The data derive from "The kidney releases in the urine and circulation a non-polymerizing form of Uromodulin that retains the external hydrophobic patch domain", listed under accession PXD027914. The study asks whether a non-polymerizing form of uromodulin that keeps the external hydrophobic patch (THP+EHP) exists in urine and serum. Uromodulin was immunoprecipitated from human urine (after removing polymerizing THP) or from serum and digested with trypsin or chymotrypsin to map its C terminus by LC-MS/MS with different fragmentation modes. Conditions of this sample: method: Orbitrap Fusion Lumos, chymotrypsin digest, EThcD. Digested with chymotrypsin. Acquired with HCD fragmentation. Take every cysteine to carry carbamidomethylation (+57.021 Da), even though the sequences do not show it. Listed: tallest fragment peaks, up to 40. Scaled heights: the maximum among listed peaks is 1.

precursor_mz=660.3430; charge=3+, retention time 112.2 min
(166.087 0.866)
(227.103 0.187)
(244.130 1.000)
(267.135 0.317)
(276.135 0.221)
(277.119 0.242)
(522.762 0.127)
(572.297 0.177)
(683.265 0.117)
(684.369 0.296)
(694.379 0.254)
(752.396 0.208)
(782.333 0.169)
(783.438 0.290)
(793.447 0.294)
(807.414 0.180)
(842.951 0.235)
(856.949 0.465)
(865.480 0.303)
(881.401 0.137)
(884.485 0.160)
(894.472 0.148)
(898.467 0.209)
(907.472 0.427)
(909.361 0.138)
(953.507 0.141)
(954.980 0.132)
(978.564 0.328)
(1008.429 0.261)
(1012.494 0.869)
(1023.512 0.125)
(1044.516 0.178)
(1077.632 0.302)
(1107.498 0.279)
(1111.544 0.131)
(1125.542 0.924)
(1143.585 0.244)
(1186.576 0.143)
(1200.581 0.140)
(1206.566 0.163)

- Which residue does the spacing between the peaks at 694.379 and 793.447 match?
  The spacing comes out at 99.068. That corresponds to valine (V), residue mass 99.068.

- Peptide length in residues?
  Peptide length = 17 residues.

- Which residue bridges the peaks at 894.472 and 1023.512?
  A residue mass of 129.043, that of glutamate (E), matches the observed gap of 129.040.

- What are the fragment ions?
  166.09 y1, 244.13 internal GSV, 267.14 y2, 694.38 b6, 793.45 b7, 807.41 b14(2+), 856.95 b15(2+), 894.47 y8, 898.47 b16-H2O(2+), 907.47 b16(2+), 1023.51 y9, 1186.58 y10, 1200.58 b10

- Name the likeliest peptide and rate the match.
  KPEPELVYEDLRGSVTF
Assignment confidence: 99%
Other candidates: n/a

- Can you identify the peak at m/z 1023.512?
  The peak at m/z 1023.512 is the ion y9, which here means the last 9 residues (EDLRGSVTF), charge 1+.

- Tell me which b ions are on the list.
  b6, b7, b10, b14, b15 and b16.

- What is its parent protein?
  Polymeric immunoglobulin receptor (PIGR, P01833), residues 239 to 255.

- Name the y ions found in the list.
  y1, y2, y8, y9 and y10.